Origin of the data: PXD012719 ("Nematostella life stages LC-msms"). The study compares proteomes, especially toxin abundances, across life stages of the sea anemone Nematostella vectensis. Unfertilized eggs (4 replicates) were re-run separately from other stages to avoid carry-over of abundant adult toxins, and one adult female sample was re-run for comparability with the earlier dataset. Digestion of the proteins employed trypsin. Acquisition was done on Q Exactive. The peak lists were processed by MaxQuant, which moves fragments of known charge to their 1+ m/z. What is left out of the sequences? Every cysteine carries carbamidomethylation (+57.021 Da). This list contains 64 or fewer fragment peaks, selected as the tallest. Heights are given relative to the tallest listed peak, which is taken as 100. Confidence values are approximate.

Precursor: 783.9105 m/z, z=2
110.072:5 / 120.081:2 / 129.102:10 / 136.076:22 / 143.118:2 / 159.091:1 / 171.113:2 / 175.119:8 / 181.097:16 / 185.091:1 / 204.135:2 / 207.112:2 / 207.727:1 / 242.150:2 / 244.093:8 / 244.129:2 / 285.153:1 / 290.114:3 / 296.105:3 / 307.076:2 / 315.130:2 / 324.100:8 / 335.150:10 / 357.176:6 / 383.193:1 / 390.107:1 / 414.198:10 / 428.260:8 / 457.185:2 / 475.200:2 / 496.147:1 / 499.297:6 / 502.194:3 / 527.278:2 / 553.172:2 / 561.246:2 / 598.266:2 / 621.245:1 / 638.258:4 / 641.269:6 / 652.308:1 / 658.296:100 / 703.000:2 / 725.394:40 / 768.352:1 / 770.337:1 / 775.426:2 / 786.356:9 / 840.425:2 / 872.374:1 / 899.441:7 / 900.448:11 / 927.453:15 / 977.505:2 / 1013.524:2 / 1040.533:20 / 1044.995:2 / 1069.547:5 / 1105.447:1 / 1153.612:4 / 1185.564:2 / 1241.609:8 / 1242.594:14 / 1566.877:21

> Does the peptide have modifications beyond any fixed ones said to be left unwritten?
No, nothing to report.

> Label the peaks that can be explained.
y1 at 175.119, y4 at 428.260, y5 at 499.297, y7 at 725.394, y8 at 840.425, y9 at 927.453, y10 at 1040.533, y11 at 1153.612, b2 at 171.113, b3 at 285.153, b4 at 414.198, b5 at 527.278, a2 at 143.118, internal ANE at 315.130, internal NEI at 357.176

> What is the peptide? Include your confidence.
VANEILSDPEAPGVR 0.99

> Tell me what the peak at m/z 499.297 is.
m/z 499.297 = y5; the last 5 residues (APGVR), charge 1+.

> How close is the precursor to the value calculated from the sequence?
+1.0 ppm, based on a calculated m/z of 783.9097.